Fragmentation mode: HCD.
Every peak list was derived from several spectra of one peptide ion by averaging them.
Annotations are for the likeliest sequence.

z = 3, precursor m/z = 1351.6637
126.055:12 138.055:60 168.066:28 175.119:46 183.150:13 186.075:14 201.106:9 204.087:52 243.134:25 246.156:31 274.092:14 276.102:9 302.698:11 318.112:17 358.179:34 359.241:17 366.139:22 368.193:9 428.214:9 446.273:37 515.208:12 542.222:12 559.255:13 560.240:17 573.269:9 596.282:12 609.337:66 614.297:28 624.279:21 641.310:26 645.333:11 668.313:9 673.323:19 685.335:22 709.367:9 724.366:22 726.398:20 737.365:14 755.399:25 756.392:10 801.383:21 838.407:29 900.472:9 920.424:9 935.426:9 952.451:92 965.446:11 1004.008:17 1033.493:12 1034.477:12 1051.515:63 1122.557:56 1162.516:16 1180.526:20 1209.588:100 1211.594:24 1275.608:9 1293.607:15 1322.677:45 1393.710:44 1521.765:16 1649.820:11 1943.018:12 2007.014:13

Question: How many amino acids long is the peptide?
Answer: 37 residues long.

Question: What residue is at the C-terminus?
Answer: Arginine [R].

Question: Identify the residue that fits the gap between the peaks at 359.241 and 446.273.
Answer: The observed gap, 87.032, agrees with the residue mass of serine (S), 87.032.

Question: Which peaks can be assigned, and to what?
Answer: y1 175.119 | b2 243.134 | y2 246.156 | int. M[Oxidation]Q 276.102 | int. MEG 318.112 | int. PLM[Oxidation] 358.179 | y3 359.241 | int. EGLQ 428.214 | y4 446.273 | b5 560.240 | y5 609.337 | int. PLM[Oxidation]QQ 614.297 | a6 645.333 | b6 673.323 | int. PLM[Oxidation]QQA 685.335 | y6 724.366 | b7 801.383 | y7 838.407 | y8-NH3 935.426 | y8 952.451 | y18++ 1004.008 | y10 1122.557 | b10-H2O 1162.516 | b10 1180.526 | y11 1209.588 | b11 1293.607 | y12 1322.677 | y13 1393.710 | y14 1521.765 | y15 1649.820 | y18-CH4SO 1943.018 | y18 2007.014

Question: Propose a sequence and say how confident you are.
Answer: {"LEMEGLQYSEIPMLAGGNLPLM[Oxidation]QQALSAVNNDYSLAR": 0.98}